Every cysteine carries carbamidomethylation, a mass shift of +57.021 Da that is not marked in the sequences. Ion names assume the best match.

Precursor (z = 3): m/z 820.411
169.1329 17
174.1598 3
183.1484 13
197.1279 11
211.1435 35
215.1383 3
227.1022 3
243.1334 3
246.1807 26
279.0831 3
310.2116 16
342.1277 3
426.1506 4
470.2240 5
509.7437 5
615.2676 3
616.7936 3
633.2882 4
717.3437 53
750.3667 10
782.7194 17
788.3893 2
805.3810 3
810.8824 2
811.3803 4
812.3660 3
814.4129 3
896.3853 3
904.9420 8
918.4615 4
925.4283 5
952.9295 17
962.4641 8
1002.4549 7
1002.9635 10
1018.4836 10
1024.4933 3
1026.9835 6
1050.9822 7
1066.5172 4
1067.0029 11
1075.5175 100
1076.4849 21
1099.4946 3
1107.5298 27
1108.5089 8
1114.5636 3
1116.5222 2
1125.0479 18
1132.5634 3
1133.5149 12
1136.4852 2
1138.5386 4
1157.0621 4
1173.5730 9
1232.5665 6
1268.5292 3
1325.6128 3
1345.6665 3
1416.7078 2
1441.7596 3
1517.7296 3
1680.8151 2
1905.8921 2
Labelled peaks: 246.1807 (y2) | 1018.4836 (y8) | 509.7437 (y8^2) | 1133.5149 (y9) | 1232.5665 (y10) | 616.7936 (y10^2) | 1345.6665 (y11) | 1416.7078 (y12) | 1517.7296 (y13) | 1680.8151 (y14) | 904.9420 (y15^2) | 962.4641 (y16^2) | 1026.9835 (y17^2) | 1075.5175 (y18^2) | 717.3437 (y18^3) | 1125.0479 (y19^2) | 1173.5730 (y20^2) | 782.7194 (y20^3) | 211.1435 (b2) | 310.2116 (b3) | 1114.5636 (b10) | 1441.7596 (b13) | 1107.5298 (b19^2) | 1157.0621 (b20^2) | 750.3667 (y13-18^2) | 1905.8921 (y16-18) | 1066.5172 (y18-18^2) | 1067.0029 (y18-17^2) | 1116.5222 (y19-17^2) | 183.1484 (a2) | 814.4129 (precursor-18^3) | 169.1329 (int PV-28) | 197.1279 (int PV) | 227.1022 (int PE) | 342.1277 (int PED) | 470.2240 (int PEDK) | 633.2882 (int PEDKY)
Best candidate: IPVPEDKYTALVDNEEREDVK
Posterior probability: 0.99
Other possibilities: -
Modifications: none
Theoretical neutral mass: 2458.2227 Da
Explained intensity: 77%
Source protein: ATP synthase peripheral stalk subunit d, mitochondrial (Atp5pd, G3GTF9)
Location: 79-99
Protein's organism: Cricetulus griseus
Stretches of unproven order: N14-D19

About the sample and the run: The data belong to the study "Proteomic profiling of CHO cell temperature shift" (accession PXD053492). This one is from Cricetulus griseus. Experimental condition: strain: CHO-K1 (monoclonal antibody producing); material: cells; medium: SFM-II; treatment: temperature shift to 31 °C. Protease used: trypsin. Fragmentation by HCD; spectra measured on Orbitrap Eclipse.